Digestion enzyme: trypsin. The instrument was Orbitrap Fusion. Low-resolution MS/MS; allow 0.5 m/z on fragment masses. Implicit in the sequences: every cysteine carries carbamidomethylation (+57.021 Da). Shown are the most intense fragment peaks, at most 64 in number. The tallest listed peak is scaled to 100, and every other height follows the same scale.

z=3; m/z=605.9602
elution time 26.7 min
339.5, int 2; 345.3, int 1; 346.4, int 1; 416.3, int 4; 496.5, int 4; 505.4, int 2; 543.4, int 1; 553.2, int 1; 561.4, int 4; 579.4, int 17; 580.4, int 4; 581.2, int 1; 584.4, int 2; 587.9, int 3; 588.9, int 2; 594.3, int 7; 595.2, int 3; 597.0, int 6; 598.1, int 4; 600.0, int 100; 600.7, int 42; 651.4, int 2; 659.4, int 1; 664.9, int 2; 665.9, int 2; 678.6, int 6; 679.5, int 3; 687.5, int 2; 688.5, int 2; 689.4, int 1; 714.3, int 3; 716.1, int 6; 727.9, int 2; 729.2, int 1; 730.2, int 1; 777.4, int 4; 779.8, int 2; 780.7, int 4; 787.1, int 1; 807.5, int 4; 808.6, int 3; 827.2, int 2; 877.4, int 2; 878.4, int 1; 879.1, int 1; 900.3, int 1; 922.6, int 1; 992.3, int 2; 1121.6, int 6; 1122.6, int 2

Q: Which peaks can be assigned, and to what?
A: precursor-H2O 3+ = 600.0 | y5 = 579.4 | b9-NH3 = 1121.6 | y6 = 678.6 | y7 = 807.5 | y5 iso1 = 580.4 | y4 = 416.3 | y6 iso1 = 679.5 | b6-NH3 = 714.3 | y7 iso1 = 808.6 | y11 2+ = 664.9 | b9-NH3 iso1 = 1122.6

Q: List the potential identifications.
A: QETEKDYDEVYAVVK
Match probability: 0.99
Close rivals: none in contention

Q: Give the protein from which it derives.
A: N-acetyltransferase (B2M23_11035, A0AAC9QUP2), residues 5 to 19; number of other genes with the same peptide: 2.

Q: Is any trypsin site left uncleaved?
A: Yes, 1: after K5.

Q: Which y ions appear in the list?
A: y4, y5, y6, y7 and y11.

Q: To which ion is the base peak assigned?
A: m/z 600.0: precursor-H2O 3+, the whole peptide after loss of water.